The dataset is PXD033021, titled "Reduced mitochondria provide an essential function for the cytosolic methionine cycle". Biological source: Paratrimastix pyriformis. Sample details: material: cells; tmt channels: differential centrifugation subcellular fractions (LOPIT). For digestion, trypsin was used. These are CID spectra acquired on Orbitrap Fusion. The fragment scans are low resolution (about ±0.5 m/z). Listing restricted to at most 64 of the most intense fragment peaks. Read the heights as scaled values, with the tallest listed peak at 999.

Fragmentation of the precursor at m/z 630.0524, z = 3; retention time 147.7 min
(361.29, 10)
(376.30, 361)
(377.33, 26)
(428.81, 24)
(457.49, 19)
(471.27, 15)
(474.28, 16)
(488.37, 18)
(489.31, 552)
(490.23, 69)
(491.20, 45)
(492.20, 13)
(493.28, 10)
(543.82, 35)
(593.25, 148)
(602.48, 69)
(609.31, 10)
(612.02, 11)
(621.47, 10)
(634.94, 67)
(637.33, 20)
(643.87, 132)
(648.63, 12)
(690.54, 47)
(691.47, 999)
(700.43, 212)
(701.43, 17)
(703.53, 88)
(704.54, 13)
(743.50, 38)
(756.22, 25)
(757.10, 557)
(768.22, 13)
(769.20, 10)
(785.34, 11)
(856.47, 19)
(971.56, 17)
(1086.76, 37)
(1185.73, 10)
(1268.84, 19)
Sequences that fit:
* (tmt)-GTIEILN(deam)DVTLIK(tmt) (prob. 99%)
Mods: a TMT 6/10/11-plex tag on the N-terminus, deamidation on N7 and a TMT 6/10/11-plex tag on K13 | Chemical formula: C80[13C]8H152N16[15N]2O26 | Error: +1.0 ppm | Cleavages seen: 8 of 12 | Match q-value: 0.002 | Protein's organism: Paratrimastix pyriformis | Neutral mass: 1887.135 Da | Stretches of unproven order: G1-I5
Labelled peaks:
376.30 y1
377.33 y1 isotope
428.81 b6^2+
489.31 y2
490.23 y2 isotope
543.82 b8^2+
593.25 b9^2+
602.48 y3
634.94 b10-18^2+
643.87 b10^2+
691.47 b11-18^2+
700.43 b11^2+
703.53 y4
704.54 y4 isotope
743.50 b5
757.10 b12^2+
971.56 b7
1086.76 b8
1185.73 b9